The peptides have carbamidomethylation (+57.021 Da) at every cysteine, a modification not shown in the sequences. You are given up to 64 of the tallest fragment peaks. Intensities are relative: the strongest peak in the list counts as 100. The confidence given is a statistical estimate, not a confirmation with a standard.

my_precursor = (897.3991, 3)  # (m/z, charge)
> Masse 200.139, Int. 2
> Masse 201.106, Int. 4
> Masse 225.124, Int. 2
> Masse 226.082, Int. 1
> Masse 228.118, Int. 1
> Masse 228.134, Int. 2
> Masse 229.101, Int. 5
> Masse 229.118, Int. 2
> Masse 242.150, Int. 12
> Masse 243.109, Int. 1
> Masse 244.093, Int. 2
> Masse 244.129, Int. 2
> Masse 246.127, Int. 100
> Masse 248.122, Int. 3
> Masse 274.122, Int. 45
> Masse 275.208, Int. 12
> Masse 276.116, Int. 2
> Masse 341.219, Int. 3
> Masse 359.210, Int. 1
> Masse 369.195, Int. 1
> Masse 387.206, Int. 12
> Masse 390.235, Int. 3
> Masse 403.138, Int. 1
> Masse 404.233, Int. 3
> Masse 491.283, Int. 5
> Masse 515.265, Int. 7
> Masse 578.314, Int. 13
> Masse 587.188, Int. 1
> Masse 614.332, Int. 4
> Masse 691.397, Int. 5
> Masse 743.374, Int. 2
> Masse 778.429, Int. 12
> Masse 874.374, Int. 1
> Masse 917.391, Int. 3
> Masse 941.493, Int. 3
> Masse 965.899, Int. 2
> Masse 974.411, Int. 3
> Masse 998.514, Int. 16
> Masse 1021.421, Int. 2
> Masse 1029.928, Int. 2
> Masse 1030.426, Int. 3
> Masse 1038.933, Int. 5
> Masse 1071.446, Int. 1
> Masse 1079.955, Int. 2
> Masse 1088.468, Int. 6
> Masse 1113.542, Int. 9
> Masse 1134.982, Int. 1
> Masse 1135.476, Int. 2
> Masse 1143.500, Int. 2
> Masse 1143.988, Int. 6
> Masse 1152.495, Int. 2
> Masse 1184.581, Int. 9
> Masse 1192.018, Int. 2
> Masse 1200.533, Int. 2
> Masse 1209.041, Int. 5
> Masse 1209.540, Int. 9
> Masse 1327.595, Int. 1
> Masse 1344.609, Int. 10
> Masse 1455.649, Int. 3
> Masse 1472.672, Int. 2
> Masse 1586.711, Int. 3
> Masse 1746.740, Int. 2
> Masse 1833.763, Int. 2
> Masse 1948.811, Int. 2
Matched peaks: int(QV-28) at 200.14; int(EN-18) at 226.08; int(QV) at 228.13; int(VE) at 229.12; int(LQ) at 242.15; int(NQ) at 243.11; int(EN) at 244.09; int(DK) at 244.13; a2 at 246.13; b2 at 274.12; y2 at 275.21; int(LQV) at 341.22; a3 at 359.21; b3-18 at 369.20; b3 at 387.21; y3 at 390.24; int(CNQ) at 403.14; y4 at 491.28; b4 at 515.27; y5 at 578.31; b5 at 614.33; y6 at 691.40; b6 at 743.37; y7 at 778.43; y16^2+ at 917.39; y8 at 941.49; y17-17^2+ at 965.90; y17^2+ at 974.41; y9 at 998.51; y18-18^2+ at 1029.93; y18-17^2+ at 1030.43; y18^2+ at 1038.93; y19-17^2+ at 1079.96; y19^2+ at 1088.47; y10 at 1113.54; y20-18^2+ at 1143.50; y20-17^2+ at 1143.99; y20^2+ at 1152.50; y11 at 1184.58; y21^2+ at 1209.04; y21^2+ 13C at 1209.54; y12 at 1344.61; y13-17 at 1455.65; y13 at 1472.67; y14 at 1586.71; y15 at 1746.74; y16 at 1833.76
Rank 1: CILQVENSCNQCADGYSLSTDKK, 99%
PTMs: only the fixed ones | Formula: C108H176N32O42S3 | Calculated mass: 2689.1782 Da | Cleavages seen: 20 of 22 | Observed mass: 2689.175 Da

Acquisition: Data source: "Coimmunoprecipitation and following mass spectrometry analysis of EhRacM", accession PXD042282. The sample comes from Entamoeba histolytica HM-1:IMSS. Peptides were produced with trypsin as the protease. Note that the instrument was Orbitrap Fusion Lumos.